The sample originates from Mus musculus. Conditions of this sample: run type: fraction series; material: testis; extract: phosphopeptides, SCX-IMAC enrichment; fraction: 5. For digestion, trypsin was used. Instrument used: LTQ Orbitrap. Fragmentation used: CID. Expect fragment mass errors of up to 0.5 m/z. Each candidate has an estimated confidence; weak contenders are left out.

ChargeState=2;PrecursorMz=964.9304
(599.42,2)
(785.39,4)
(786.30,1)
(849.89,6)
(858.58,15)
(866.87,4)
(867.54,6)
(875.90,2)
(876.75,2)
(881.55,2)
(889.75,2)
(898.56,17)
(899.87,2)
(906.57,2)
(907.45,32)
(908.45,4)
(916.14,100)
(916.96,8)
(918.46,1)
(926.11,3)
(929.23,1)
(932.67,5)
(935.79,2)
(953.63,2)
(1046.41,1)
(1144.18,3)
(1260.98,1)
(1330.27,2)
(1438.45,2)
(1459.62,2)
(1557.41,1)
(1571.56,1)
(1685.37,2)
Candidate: S[Phospho]RS[Phospho]PESQVIGENIKQP, probability 0.45; SRS[Phospho]PES[Phospho]QVIGENIKQP, probability 0.40; S[Phospho]RSPES[Phospho]QVIGENIKQP, probability 0.10
Same sequence; the site is what is uncertain.
Protein match: Zinc finger Ran-binding domain-containing protein 2 (Zranb2, D3Z4U0)
Organism: Mus musculus
Fragment annotation for the first candidate:
m/z 916.14: prec-H3PO4++
m/z 907.45: b_15++
m/z 898.56: y_8
m/z 858.58: b_15-H3PO4++
m/z 785.39: y_7
m/z 1144.18: b_9
m/z 599.42: y_5
m/z 1459.62: b_13-H3PO4
m/z 1046.41: b_9-H3PO4